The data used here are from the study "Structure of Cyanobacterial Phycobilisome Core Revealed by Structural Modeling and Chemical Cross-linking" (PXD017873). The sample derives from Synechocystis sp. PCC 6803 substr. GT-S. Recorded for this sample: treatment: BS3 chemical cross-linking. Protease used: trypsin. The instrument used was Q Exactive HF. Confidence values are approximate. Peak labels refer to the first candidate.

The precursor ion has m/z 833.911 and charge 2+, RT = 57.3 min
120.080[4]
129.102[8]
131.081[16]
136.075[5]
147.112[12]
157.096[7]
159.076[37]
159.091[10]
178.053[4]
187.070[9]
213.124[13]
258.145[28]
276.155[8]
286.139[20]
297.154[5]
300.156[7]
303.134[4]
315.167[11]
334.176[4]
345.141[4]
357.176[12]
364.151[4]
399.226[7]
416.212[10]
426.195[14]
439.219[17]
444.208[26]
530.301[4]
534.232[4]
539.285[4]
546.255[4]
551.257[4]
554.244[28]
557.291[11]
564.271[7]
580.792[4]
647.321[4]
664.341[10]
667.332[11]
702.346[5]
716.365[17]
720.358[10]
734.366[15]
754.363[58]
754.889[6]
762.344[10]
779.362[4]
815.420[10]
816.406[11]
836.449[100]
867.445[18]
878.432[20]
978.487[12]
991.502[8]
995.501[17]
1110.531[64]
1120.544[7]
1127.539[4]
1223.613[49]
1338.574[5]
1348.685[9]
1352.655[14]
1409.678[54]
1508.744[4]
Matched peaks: {"129.102": "y(1)-H2O", "131.081": "a(2)", "136.075": "immonium Y", "147.112": "y(1)", "157.096": "VG internal", "159.076": "b(2)", "187.070": "GE internal", "258.145": "b(3)", "276.155": "y(2)", "286.139": "VGE internal", "297.154": "b(4)-H2O", "300.156": "GEI internal", "315.167": "b(4)", "357.176": "IDQ internal", "399.226": "VGEI internal", "416.212": "a(5)", "426.195": "b(5)-H2O", "439.219": "y(3)", "444.208": "b(5)", "539.285": "b(6)-H2O", "554.244": "y(4)", "557.291": "b(6)", "667.332": "y(5)", "754.363": "y(6)", "867.445": "y(7)", "995.501": "y(8)", "1110.531": "y(9)", "1223.613": "y(10)", "1352.655": "y(11)", "1409.678": "y(12)", "1508.744": "y(13)"}
Peptide candidates:
1. SAVGEIDQISIDYEK | 99%
PTMs: none; From protein: Putative OxPP cycle protein OpcA (opcA, P73720); Observed mass: 1665.807 Da